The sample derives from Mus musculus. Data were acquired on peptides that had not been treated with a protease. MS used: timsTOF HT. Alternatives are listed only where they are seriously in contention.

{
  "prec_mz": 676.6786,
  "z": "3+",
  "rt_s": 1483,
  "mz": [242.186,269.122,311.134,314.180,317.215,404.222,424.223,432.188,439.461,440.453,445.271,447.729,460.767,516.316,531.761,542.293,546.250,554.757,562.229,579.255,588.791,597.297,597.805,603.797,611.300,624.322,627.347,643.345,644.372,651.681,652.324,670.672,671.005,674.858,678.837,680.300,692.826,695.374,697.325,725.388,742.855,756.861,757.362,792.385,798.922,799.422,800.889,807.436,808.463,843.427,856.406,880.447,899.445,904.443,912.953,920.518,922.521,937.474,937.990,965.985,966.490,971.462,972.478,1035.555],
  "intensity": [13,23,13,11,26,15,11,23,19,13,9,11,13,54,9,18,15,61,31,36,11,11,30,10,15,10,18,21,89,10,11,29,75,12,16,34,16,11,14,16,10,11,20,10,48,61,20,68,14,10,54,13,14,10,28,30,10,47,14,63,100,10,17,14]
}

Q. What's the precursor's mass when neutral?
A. 2027.014 Da [(m/z − 1.00728) × 3].

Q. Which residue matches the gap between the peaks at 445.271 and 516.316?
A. The spacing comes out at 71.045. That corresponds to alanine (A), residue mass 71.037.

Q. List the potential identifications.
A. PGNYFTKGGADLYQAQLKG - confident

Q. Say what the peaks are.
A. y3 at 317.215; y4 at 445.271; y5 at 516.316; y6 at 644.372; y7 at 807.436; y7^2 at 404.222; y8 at 920.518; y8^2 at 460.767; y9 at 1035.555; y13^2 at 674.858; y14^2 at 725.388; y15^2 at 798.922; y16^2 at 880.447; y17^2 at 937.474; y18^2 at 965.985; b3 at 269.122; b4 at 432.188; b5 at 579.255; b6 at 680.300; b11^2 at 554.757; b12^2 at 611.300; b13^2 at 692.826; b14^2 at 756.861; b15^2 at 792.385; b16^2 at 856.406; b17^2 at 912.953; y6-NH3 at 627.347; y6-NH3^2 at 314.180; b5-NH3 at 562.229; b9-H2O at 904.443; b11-NH3^2 at 546.250; precursor-H2O^3 at 670.672; precursor-NH3^3 at 671.005; int LK at 242.186; b14^2 M+1 at 757.362; y15^2 M+1 at 799.422; y18^2 M+1 at 966.490